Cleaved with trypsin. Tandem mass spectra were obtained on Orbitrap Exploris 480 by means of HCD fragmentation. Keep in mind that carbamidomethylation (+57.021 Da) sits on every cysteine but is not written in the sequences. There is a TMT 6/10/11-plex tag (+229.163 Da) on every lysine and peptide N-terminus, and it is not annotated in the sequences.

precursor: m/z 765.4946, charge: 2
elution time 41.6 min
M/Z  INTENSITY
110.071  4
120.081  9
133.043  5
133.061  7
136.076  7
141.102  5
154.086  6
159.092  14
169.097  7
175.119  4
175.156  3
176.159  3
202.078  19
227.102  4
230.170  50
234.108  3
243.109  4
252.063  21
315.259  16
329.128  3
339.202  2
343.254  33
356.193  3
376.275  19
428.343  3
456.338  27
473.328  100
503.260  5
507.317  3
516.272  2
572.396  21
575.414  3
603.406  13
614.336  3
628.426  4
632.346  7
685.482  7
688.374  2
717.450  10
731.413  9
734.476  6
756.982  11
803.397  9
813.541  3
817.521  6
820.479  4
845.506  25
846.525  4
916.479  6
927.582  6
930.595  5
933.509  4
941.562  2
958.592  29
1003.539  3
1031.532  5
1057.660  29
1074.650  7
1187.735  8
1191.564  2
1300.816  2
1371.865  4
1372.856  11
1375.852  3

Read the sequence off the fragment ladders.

The 2+ precursor ion, m/z 765.4946, has neutral mass 1528.975 Da.

y series, C-terminal residue first, counted from water plus a proton (19.018):
y1 376.275: +357.257 = K(+229.16)
y2 473.328: +97.053 = P
y3 572.396: +99.068 = V
y4 685.482: +113.086 = L/I
y5 813.541: +128.059 = Q
y6 927.582: +114.041 = N
y7 1074.650: +147.068 = F
y8 1187.735: +113.085 = L/I
What remains between the final y ion and the whole peptide (MH+)? 342.25 = L/I with the terminal +229.16

b ions, from the N-terminus, starting at a proton (1.007):
b1 343.254: +342.247 = L/I with the terminal +229.16
b2 456.338: +113.084 = L/I
b3 603.406: +147.068 = F
b4 717.450: +114.044 = N
b5 845.506: +128.056 = Q
b6 958.592: +113.086 = L/I
b7 1057.660: +99.068 = V
Whole peptide (MH+, less water) minus the last b ion: 454.31 = tentatively K(+229.16) + P, order unknown

With a calculated mass of 1528.975 Da, ILFNQIVPK is the matched peptide. The steps do not tell L from I, so the letters chosen there are not shown by the ladders.

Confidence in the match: very strong
What each peak is: Imm-F = 120.081, cleaved tag = 230.170, internal-NQ = 243.109, a1 = 315.259, b1 = 343.254, internal-NQI = 356.193, y1 = 376.275, a2 = 428.343, b2 = 456.338, y2 = 473.328, internal-LFNQ = 503.260, y3 = 572.396, a3 = 575.414, b3 = 603.406, y4 = 685.482, b4 = 717.450, parent-NH3 2+ = 756.982, y5 = 813.541, b5 = 845.506, y6 = 927.582, a6 = 930.595, b6-NH3 = 941.562, b6 = 958.592, b7 = 1057.660, y7 = 1074.650, y8 = 1187.735